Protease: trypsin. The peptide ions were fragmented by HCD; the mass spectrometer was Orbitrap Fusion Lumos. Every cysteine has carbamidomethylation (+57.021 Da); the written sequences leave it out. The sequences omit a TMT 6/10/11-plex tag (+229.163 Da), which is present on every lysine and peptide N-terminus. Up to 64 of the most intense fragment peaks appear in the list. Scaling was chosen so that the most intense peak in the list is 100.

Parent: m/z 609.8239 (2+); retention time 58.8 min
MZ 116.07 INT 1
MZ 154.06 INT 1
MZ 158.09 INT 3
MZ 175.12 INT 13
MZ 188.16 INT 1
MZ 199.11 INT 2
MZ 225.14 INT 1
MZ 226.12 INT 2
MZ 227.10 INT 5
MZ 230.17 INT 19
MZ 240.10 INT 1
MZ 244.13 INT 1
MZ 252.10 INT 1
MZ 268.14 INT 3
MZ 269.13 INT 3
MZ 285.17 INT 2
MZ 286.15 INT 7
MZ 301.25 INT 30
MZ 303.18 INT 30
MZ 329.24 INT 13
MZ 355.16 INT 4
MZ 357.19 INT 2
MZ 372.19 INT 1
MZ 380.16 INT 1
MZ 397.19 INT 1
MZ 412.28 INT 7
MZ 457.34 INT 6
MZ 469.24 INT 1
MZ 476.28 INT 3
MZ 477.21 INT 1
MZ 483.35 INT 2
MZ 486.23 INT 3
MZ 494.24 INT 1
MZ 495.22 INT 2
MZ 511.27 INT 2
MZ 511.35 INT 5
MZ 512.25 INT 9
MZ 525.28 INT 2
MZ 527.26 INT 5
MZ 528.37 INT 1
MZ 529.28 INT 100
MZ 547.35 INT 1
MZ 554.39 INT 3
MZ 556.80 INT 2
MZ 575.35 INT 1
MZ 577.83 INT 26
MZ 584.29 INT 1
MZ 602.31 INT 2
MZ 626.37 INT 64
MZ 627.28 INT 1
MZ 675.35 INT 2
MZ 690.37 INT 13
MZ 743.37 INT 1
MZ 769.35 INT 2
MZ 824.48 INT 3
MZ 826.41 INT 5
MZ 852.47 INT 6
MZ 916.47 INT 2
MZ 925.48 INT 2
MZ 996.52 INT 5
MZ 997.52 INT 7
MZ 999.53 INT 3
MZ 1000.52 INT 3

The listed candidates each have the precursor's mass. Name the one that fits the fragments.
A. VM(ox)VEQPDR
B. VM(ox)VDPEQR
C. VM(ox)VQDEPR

VM(ox)VDPEQR, choice B. b and y ions that find a matching peak: 6 for A, 10 for B and 6 for C.

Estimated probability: 99%
Marked peaks:
529.28 y4
626.37 b4-CH4SO
303.18 y2
301.25 a1
577.83 precursor-CH4SO 2+
230.17 cleaved tag
690.37 b4
329.24 b1
175.12 y1
512.25 y4-NH3
286.15 y2-NH3
412.28 b2-CH4SO
852.47 b6-CH4SO
511.35 b3-CH4SO
227.10 internal PE
826.41 y7-CH4SO
355.16 internal PEQ
476.28 b2
158.09 y1-NH3
199.11 internal PE-CO
511.27 y4-H2O
916.47 b6
285.17 y2-H2O
575.35 b3
372.19 y6 2+
743.37 y6
547.35 a3
627.28 y5-NH3